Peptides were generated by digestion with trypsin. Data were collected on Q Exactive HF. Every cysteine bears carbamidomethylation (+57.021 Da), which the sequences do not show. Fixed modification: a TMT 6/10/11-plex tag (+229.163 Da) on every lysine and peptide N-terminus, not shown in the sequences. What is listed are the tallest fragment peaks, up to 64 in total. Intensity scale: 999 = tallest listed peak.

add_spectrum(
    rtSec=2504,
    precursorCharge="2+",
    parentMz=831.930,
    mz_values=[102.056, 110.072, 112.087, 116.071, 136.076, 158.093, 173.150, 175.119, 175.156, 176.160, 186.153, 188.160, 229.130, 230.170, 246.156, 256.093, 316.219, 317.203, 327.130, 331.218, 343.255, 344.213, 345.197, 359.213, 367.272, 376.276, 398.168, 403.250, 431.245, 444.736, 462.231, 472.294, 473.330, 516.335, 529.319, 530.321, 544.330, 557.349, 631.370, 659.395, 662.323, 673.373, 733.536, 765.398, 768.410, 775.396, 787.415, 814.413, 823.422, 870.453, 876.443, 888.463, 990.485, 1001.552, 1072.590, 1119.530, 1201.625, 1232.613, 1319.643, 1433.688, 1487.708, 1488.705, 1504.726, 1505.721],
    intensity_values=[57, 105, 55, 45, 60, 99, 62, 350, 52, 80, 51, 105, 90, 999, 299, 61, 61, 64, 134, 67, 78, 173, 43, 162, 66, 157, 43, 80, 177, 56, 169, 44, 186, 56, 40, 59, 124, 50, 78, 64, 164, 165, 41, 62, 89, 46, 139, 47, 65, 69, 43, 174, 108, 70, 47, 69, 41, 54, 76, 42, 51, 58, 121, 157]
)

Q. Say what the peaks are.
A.
y1	175.119
y2	246.156
y4	462.231
y7	775.396
y8	876.443
y9	990.485
y10	1119.530
y11	1232.613
y12	1319.643
b1	344.213
b2	431.245
b3	544.330
b4	673.373
b5	787.415
b6	888.463
b7	1001.552
b8	1072.590
b9	1201.625
y1-17	158.093
y2-17	229.130
b6-18	870.453
a1	316.219
a2	403.250
a3	516.335
p-17^2+	823.422
Imm-E	102.056
Imm-R-17	112.087
tag ion	230.170

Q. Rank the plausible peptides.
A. NSLENTLAESEAR (0.99)